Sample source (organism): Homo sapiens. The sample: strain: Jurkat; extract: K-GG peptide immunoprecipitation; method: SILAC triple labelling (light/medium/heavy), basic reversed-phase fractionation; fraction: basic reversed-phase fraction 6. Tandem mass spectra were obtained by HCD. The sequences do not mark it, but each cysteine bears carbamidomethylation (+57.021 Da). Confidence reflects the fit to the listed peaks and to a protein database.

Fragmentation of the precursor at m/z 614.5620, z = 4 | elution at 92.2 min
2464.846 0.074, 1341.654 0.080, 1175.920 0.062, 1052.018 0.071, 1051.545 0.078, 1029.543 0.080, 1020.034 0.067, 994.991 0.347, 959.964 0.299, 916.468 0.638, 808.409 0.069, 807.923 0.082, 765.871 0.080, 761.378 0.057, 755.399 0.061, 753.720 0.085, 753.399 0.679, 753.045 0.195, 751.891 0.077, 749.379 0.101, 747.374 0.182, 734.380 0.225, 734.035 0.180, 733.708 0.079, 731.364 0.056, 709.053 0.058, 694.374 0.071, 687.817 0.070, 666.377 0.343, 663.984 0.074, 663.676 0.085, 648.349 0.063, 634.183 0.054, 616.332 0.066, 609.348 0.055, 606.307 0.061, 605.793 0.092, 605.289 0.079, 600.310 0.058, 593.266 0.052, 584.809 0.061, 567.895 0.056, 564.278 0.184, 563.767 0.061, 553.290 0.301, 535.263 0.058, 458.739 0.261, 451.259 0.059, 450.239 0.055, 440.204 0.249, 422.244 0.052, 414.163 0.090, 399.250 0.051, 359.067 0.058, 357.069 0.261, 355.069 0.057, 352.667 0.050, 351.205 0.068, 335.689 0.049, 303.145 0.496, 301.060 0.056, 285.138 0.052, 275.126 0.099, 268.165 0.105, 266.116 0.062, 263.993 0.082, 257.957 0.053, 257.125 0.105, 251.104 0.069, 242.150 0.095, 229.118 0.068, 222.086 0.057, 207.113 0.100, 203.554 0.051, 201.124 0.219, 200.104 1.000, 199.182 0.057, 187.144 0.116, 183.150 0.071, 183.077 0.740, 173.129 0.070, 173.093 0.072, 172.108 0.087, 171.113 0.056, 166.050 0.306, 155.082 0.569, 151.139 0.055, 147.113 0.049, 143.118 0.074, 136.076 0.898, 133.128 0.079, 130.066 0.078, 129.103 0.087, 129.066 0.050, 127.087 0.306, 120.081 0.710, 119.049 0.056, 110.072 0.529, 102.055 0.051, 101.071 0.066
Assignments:
303.145,y2
440.204,y3
553.290,y4
666.377,y5
753.399,y6
916.468,y7
458.739,y7^2+
994.991,y16^2+
733.708,y18^3+
200.104,b2
257.125,b3
183.077,b2-NH3
450.239,b5-NH3
761.378,b14-H2O^2+
172.108,a2
127.087,GP-CO internal
155.082,GP internal
173.129,SI-CO internal
201.124,SI internal
242.150,LQ internal
251.104,YS internal
268.165,GPL internal
275.126,HH internal
101.071,Imm-Q
110.072,Imm-H
120.081,Imm-F
136.076,Imm-Y
Call: AQGPLAM[Oxidation]LQHFDTIYSILHHF (very strong)
PTMs: oxidation on M7
Monoisotopic mass: 2454.2154 Da
Intensity explained: 60%
Protein: Condensin complex subunit 1 (NCAPD2, Q15021)
Protein positions: 50-70
Organism: Homo sapiens
Order not shown by the fragments: A1-Q2, P4-L5, A6-I14, H20-F21